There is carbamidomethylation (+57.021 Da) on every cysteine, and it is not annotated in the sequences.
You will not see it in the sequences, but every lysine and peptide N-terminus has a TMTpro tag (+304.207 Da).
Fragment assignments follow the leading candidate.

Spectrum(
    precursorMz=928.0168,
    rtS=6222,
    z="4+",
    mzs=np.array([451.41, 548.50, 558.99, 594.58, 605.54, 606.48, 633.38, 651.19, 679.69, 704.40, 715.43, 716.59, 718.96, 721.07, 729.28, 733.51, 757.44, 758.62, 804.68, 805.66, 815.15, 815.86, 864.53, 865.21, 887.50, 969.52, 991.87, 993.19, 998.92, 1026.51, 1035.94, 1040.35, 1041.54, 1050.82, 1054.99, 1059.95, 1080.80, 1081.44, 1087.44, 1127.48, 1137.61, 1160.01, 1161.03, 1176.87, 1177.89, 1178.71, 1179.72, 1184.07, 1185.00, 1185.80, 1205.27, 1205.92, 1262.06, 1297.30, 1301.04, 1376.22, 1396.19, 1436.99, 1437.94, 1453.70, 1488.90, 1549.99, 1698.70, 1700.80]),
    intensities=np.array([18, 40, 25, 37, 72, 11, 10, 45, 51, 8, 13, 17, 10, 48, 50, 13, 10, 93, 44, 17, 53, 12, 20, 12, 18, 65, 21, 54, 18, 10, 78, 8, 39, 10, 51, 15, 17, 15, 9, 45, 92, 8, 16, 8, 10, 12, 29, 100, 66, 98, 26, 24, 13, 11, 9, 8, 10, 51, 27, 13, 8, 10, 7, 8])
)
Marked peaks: 1185.80 [b14^2], 758.62 [b13^3], 1137.61 [b13^2], 1035.94 [b20^3], 605.54 [y3], 969.52 [b18^3], 993.19 [b19^3], 815.15 [b10^2], 1436.99 [y10], 1054.99 [b21^3], 679.69 [b7^2], 729.28 [b8^2], 721.07 [b12^3], 651.19 [b6^2], 1127.48 [y15^2], 804.68 [y5], 548.50 [y2], 1041.54 [y13^2], 594.58 [b5^2], 1179.72 [y8], 1437.94 [y10 isotope], 1205.27 [y17^2], 558.99 [b4^2], 991.87 [y12^2], 864.53 [b11^2], 887.50 [b16^3], 451.41 [y1], 1080.80 [b12^2], 716.59 [y4-NH3], 805.66 [y5 isotope], 733.51 [y4], 1453.70 [b18^2], 1262.06 [y18^2], 606.48 [y3 isotope], 1297.30 [y19^2], 1050.82 [y7], 1396.19 [b17^2], 718.96 [y10^2], 1549.99 [y11], 1301.04 [b6], 1176.87 [y16^2 or b14-H2O^2], 1488.90 [b19^2]
Proposed sequence: YKSEALGVGDVKLPCEMDAQGPK
Confidence: 99%
Alternative assignments: none found
Modifications: only the fixed ones | Monoisotopic mass: 3708.0373 Da | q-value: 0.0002 | Protein: Testin (TES, Q9UGI8) | Order not fixed by the main ion series: Y1-E4, G9-D10

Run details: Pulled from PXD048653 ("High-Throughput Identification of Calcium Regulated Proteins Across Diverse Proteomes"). Sample organism: Homo sapiens. Sample conditions: strain: HEK293T; material: cell lysate, soluble fraction after heating; treatment: thermal gradient 42-62 °C (PISA). Protease: trypsin. Instrument used: Orbitrap Eclipse. Fragmentation used: CID. Expect fragment mass errors of up to 0.5 m/z.